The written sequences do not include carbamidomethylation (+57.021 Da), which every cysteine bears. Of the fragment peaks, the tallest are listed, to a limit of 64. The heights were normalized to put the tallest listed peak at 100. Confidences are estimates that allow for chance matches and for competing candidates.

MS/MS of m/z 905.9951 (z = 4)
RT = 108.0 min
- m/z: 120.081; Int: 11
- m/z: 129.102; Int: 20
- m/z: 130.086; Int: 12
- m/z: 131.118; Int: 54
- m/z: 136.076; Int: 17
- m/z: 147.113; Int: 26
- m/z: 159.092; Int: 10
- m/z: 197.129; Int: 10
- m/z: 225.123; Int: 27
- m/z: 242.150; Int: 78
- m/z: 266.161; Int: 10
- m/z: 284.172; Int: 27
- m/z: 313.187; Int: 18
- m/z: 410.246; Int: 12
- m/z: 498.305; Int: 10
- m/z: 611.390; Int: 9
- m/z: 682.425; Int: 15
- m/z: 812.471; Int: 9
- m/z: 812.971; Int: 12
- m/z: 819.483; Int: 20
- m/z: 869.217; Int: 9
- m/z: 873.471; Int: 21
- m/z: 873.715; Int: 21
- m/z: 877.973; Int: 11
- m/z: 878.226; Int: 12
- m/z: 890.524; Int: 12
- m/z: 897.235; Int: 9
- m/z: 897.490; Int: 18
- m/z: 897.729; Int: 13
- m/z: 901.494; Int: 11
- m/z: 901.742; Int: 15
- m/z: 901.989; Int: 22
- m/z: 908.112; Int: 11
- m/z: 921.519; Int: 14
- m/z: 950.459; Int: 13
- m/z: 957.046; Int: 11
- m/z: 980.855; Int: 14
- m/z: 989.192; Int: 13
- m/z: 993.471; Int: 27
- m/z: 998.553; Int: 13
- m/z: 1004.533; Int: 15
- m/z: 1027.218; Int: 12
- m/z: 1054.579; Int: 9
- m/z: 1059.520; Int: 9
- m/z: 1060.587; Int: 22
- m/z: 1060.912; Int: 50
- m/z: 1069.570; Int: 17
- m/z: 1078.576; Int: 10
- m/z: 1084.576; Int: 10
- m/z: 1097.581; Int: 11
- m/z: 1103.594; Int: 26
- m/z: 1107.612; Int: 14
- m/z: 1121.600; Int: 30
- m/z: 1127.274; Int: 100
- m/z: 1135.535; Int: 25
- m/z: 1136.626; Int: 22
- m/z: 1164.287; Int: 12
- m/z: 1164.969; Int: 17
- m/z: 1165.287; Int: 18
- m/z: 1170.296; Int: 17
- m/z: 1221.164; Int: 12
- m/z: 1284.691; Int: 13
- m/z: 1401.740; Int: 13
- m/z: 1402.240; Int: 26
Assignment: LQAEWTLFVARSGLVRFPAEPAQYAHALTLHK [fairly high]
Mods: none | Matched intensity: 55% | Bond coverage: 13 of 31 | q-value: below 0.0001 | Protein: Uncharacterized protein LOC113508750 (LOC113508750, A0A7E5X346) | Residues: 68-99 | Species: Trichoplusia ni
Assigned peaks: y30³⁺ at 1127.274 | b2 at 242.150 | y28³⁺+i at 1060.912 | b2-NH3 at 225.123 | y2 at 284.172 | y1 at 147.113 | y29³⁺ at 1103.594 | b25²⁺+i at 1402.240 | b20²⁺ at 1136.626 | prec-NH3⁴⁺+i at 901.989 | y28³⁺ at 1060.587 | y7 at 819.483 | y1-H2O at 129.102 | b3 at 313.187 | immonium Y at 136.076 | y6 at 682.425 | prec-NH3⁴⁺ at 901.742 | b25²⁺ at 1401.740 | b23²⁺ at 1284.691 | y27³⁺ at 998.553 | y7²⁺ at 410.246 | y1-NH3 at 130.086 | y8 at 890.524 | prec-H2O⁴⁺ at 901.494 | immonium F at 120.081 | y4 at 498.305 | immonium W at 159.092 | y2-H2O at 266.161 | y5 at 611.390

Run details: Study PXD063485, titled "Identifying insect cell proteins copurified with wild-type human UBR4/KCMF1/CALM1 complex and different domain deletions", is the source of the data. The origin of the sample is Trichoplusia ni. enzyme=trypsin. Fragmentation was carried out by HCD, with Orbitrap Exploris 480 as the instrument.